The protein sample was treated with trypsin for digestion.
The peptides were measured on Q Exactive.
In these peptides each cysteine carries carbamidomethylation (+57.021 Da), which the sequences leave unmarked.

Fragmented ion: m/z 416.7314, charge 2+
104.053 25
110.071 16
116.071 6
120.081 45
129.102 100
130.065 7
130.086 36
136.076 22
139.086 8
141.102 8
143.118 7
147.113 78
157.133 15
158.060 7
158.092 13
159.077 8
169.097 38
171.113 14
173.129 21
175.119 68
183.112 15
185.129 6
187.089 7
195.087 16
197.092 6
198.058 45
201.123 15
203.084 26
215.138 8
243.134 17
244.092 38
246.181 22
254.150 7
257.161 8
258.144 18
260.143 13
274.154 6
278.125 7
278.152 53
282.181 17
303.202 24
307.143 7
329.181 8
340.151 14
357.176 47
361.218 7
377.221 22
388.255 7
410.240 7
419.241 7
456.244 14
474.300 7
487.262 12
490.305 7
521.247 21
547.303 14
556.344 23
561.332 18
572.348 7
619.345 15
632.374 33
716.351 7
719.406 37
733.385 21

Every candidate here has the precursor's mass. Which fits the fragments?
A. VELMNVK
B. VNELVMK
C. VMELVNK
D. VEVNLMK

VNELVMK (B).

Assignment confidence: 0.99
Annotated peaks: 129.102 y1-H2O, 147.113 y1, 278.152 y2, 357.176 int. NEL, 130.086 y1-NH3, 104.053 Imm-M, 377.221 y3, 733.385 y6, 619.345 y5, 456.244 b4, 260.143 y2-H2O, 490.305 y4, 197.092 b2-NH3